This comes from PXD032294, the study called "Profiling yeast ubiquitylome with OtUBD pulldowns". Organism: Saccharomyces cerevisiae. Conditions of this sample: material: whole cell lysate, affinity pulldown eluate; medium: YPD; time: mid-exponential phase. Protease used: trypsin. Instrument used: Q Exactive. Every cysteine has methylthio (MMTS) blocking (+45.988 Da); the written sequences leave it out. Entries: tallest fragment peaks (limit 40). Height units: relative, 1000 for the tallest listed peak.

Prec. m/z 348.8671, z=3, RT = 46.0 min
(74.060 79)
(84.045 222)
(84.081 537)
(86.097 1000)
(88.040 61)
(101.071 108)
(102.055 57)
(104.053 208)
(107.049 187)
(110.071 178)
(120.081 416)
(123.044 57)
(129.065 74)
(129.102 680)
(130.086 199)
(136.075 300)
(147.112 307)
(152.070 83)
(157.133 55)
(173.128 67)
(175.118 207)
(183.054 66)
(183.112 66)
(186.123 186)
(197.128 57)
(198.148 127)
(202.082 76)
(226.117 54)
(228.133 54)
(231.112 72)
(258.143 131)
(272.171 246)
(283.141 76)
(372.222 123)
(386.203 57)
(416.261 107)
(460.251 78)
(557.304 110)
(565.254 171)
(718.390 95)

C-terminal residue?
The residue is lysine (K).

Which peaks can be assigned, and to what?
147.11 (y1); 74.06 (y1²⁺); 372.22 (y3); 718.39 (y6); 228.13 (b2); 129.10 (y1-H2O); 130.09 (y1-NH3); 258.14 (y2-NH3); 84.05 (imm. Q-NH3); 84.08 (imm. K-NH3); 86.10 (imm. L/I); 101.07 (imm. Q); 104.05 (imm. M)

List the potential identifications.
LNVSMKPQK - fairly confident

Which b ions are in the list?
b2.

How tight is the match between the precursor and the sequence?
m/z calculated: 348.8672. Resulting error: -0.3 ppm.